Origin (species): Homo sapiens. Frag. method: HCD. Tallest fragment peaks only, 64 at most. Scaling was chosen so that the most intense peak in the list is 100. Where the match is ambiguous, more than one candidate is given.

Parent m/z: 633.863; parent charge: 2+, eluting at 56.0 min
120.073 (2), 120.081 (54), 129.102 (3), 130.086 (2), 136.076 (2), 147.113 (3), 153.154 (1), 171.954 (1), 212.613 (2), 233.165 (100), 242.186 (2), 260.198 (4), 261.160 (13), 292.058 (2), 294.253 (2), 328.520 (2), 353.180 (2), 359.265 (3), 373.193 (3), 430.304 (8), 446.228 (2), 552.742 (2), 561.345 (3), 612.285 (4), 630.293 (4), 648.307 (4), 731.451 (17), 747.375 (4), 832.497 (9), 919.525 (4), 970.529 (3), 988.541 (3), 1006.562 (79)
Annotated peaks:
120.08 → Imm-F
129.10 → y1-H2O
130.09 → y1-NH3
147.11 → y1
233.17 → a2
242.19 → y2-H2O
260.20 → y2
261.16 → b2
359.27 → y3
373.19 → internal GLMA
430.30 → y4
561.35 → y5
731.45 → y7
832.50 → y8
919.53 → y9
1006.56 → y10
Best hit: FISSTGLMAVLK (very strong)
Modified residues: none
Backbone bonds with an ion: 9 of 11
Source protein: Tropomodulin-4 (TMOD4, Q9NZQ9)
Location: 263-274
Neutral mass: 1265.711 Da
Order not fixed by the main ion series: F1-I2, G6-L7